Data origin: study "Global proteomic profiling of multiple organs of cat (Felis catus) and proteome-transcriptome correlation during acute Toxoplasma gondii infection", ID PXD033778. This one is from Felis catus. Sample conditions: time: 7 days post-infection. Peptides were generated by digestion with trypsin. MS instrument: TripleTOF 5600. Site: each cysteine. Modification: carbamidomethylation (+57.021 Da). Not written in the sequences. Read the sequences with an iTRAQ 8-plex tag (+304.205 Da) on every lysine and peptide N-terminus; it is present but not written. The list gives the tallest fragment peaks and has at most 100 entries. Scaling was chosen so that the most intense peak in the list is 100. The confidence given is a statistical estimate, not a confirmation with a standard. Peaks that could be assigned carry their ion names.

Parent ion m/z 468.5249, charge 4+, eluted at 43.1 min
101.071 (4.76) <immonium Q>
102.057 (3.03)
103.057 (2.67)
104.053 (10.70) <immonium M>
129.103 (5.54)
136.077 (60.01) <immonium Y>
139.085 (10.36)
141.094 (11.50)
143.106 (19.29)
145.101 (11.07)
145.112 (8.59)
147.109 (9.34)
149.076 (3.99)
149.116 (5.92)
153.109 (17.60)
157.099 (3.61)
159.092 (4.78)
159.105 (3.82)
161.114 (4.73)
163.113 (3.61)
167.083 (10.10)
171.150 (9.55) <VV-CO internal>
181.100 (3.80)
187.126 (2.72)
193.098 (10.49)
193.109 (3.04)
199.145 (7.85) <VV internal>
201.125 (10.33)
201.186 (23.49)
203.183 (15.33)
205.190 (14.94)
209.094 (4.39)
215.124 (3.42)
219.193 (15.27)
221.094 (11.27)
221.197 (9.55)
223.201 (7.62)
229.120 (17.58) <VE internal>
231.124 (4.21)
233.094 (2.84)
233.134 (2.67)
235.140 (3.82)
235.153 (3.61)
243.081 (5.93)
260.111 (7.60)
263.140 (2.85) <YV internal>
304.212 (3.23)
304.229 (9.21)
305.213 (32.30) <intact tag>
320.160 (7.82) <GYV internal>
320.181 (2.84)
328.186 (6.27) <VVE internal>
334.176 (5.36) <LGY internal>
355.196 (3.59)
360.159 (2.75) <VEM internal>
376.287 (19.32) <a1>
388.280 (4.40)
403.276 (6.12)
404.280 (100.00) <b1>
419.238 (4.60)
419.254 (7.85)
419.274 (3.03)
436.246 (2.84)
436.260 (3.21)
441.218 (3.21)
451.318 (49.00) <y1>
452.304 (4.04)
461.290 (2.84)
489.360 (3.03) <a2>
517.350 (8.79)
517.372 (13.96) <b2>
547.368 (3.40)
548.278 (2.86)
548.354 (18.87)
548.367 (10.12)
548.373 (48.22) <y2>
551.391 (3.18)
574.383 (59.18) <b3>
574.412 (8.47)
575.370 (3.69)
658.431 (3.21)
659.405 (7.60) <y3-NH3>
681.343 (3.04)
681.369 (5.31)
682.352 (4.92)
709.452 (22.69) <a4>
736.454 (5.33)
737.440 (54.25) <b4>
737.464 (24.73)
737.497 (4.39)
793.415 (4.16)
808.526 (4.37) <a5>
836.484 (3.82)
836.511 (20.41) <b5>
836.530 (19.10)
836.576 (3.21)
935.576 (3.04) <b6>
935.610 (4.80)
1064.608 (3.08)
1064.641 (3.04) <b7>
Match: VLGYVVEMQPK
Certainty: confident, 99%
Other possibilities: n/a
Molecular formula: C72[13C]14H143N19[15N]2O22S | Calculated monoisotopic mass: 1870.0848 Da | Precursor error: -7.6 ppm | Intensity explained: 53% | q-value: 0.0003 | From protein: Titin (TTN, A0ABI8A553) | Location: 26387-26397 | Protein's organism: Felis catus | Neutral mass: 1870.070 Da | Residues the ladder does not order: M8-Q9